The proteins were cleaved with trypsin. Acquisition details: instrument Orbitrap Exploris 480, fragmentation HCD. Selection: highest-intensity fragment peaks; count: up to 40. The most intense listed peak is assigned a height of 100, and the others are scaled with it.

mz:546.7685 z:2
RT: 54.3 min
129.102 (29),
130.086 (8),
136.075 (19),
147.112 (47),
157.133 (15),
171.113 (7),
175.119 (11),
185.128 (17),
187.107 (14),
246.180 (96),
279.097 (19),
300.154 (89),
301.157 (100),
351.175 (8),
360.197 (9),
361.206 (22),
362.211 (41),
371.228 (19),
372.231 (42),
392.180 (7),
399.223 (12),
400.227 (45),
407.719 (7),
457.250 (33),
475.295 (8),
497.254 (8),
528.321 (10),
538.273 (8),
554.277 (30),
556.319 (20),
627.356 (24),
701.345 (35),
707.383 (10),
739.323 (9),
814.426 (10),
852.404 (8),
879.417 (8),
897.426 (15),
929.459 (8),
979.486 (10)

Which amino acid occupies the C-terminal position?
Arginine, i.e. R.

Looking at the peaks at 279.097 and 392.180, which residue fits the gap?
Between the peaks lies a gap of 113.083, matching leucine or isoleucine (L/I), for which the residue mass is 113.084.

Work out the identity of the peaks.
mz,ion
136.08,immonium Y
175.12,y(1)
279.10,b(2)
351.18,y(7)^2+
360.20,y(4)
392.18,b(3)
407.72,y(8)^2+
497.25,y(5)
554.28,y(6)
701.35,y(7)
814.43,y(8)
929.46,y(9)

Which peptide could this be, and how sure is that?
1) YDIFGHGGAR, high
Likely also present: EKPQEGEVIAVGPGAR, 3+, precursor 546.29. Ions: y(4) 400.23, y(5) 457.25, y(6) 556.32, y(7) 627.36, b(8) 897.43